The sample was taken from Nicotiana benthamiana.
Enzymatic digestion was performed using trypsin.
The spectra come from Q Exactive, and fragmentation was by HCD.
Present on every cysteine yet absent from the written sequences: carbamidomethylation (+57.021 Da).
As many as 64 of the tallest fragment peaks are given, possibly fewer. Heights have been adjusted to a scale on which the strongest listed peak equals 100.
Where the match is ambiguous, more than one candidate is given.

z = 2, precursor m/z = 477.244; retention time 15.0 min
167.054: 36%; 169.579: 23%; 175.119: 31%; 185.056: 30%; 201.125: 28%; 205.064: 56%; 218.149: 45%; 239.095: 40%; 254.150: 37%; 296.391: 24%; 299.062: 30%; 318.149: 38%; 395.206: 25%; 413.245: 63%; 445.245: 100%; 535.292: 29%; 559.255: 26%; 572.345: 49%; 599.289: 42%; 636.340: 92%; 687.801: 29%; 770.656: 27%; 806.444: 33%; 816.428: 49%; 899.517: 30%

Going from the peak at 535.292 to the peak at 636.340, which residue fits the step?
gap=101.048; residue=threonine (T); residue mass=101.048

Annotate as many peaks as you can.
y2 +AK 218.149, y5 +M[+15.9949]GI 535.292, y6 +T 636.340, y8 +GI 806.444, b2 +M[+15.9949]G 205.064, b3 +I 318.149, y2-NH3 201.125, y6-CH4SO 572.345, b3-CH4SO 254.150, b6-CH4SO 559.255, precursor-CH4SO^2+ 445.245

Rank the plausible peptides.
M[+15.9949]GITM[+15.9949]GIAK
Assignment confidence: 0.99
Alternatives: none found